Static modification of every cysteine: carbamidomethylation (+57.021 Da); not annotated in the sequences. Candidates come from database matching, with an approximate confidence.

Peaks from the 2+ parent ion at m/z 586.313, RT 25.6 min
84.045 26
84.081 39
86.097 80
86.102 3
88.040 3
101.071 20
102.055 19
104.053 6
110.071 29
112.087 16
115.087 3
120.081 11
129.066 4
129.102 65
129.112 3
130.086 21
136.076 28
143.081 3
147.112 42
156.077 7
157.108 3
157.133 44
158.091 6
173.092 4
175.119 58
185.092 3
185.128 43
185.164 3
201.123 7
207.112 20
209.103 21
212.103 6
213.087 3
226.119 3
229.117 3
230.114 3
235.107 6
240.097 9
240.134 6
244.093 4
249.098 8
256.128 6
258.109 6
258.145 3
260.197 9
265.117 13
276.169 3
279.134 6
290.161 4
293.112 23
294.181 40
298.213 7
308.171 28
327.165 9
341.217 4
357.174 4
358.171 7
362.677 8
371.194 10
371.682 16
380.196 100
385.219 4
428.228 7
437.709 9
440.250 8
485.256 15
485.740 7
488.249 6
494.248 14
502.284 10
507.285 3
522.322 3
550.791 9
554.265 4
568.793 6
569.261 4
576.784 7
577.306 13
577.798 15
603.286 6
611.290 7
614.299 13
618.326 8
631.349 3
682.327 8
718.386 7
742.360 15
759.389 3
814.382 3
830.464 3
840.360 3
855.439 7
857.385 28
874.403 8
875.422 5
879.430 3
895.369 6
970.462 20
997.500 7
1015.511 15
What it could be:
#1 ALLDQEGNRR (0.99)
Chemical formula: C47H82N18O17
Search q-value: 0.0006
Protein: RAS guanyl-releasing protein 2 (Rasgrp2, Q9QUG9)
Protein positions: 105-114
Neutral mass: 1170.611 Da
Annotated peaks:
84.05: E-H2O immonium
86.10: L/I immonium
88.04: D immonium
101.07: Q immonium
102.06: E immonium
112.09: R-NH3 immonium
129.11: R immonium
157.11: y1-H2O
157.13: a2
158.09: y1-NH3
175.12: y1
185.13: b2
201.12: LD-CO internal
229.12: LD internal
230.11: QE-CO internal
240.10: QE-H2O internal
244.09: DQ internal
258.11: QE internal
298.21: b3
357.17: LDQ internal
371.19: y6-H2O++
371.68: y6-NH3++
380.20: y6++
437.71: y7++
485.26: y4-NH3
485.74: y8-NH3++
494.25: y8++
502.28: y4
550.79: y9++
577.31: prec-H2O++
577.80: prec-NH3++
614.30: y5-NH3
742.36: y6-NH3
759.39: y6
857.39: y7-NH3
874.40: y7
970.46: y8-NH3
997.50: b9

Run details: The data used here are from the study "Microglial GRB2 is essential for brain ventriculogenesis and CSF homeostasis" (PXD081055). This sample is of Mus musculus origin. Recorded for this sample: material: whole brain; genotype: wild type (Grb2 fl/fl control). Proteolysis was carried out with trypsin. These are HCD spectra acquired on Q Exactive Plus.